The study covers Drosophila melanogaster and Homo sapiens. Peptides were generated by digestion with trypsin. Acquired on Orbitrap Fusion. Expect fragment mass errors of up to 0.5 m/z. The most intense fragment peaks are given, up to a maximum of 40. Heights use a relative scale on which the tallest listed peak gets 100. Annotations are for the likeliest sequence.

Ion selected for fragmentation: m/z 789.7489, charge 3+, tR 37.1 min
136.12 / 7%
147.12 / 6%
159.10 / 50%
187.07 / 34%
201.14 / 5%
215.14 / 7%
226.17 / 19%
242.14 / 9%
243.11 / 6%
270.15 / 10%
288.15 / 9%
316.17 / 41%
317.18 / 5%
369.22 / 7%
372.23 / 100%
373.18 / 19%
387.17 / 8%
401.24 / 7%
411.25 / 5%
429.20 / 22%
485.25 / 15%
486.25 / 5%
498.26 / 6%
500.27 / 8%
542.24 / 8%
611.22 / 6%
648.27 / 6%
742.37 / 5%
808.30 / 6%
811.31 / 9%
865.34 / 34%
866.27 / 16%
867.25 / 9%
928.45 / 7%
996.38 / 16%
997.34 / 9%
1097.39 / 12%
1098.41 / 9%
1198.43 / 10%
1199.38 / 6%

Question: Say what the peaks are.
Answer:
147.12  y1
372.23  y3
485.25  y4
648.27  y5
808.30  y6
865.34  y7
996.38  y8
1097.39  y9
1198.43  y10
187.07  b2
316.17  b3
429.20  b4
215.14  b4^2+
542.24  b5
928.45  b9
411.25  b4-18
611.22  b6-18
811.31  b8-18
159.10  a2
288.15  a3
401.24  a4
136.12  Imm-Y
373.18  y3 iso1
486.25  y4 iso1
866.27  y7 iso1
997.34  y8 iso1
1098.41  y9 iso1
1199.38  y10 iso1

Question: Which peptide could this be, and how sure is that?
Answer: SVEILSSLVLQTTMGC(+57.02)YLPQK
Reliability: confident, 99%
Other candidates: none close